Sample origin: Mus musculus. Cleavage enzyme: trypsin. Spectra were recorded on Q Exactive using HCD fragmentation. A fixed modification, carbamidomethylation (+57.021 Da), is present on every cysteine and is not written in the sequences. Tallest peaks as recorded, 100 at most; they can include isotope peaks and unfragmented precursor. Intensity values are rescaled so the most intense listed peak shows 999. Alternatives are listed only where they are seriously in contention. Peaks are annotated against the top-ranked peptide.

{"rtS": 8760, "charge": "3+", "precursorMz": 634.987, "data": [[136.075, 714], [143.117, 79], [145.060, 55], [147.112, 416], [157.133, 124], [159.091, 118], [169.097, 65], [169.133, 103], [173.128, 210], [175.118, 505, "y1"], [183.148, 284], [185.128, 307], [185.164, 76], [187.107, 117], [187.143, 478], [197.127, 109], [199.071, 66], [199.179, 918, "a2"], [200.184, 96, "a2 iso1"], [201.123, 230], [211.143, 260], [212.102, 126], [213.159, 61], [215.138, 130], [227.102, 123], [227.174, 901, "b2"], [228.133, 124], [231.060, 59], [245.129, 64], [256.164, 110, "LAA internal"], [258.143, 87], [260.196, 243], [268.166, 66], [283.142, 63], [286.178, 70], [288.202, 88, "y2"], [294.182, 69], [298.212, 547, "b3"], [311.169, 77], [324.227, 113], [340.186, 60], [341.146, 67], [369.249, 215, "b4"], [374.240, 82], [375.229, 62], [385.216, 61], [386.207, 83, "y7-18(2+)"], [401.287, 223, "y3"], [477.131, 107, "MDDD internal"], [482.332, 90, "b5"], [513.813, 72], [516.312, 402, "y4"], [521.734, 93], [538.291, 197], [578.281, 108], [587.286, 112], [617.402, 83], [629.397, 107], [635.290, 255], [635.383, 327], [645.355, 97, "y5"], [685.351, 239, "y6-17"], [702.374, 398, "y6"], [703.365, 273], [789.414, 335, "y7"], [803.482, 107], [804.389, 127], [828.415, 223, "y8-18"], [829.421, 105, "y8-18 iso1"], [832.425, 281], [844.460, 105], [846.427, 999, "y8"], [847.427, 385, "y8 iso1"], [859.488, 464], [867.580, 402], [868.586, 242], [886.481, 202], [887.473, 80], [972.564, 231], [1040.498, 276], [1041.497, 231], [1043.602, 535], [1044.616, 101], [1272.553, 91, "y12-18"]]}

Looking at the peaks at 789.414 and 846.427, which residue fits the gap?
It works out to 57.013, which fits glycine (G) (residue mass 57.021).

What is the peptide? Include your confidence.
LLAALMDDDVGSGEDLLR
Estimated confidence: 99%

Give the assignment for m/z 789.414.
It is y7 at m/z 789.414: the last 7 residues (SGEDLLR), charge 1+.

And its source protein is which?
Talin-2 (Tln2, Q71LX4), residues 597 to 614.

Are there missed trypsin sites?
None.

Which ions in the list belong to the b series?
b2, b3, b4 and b5.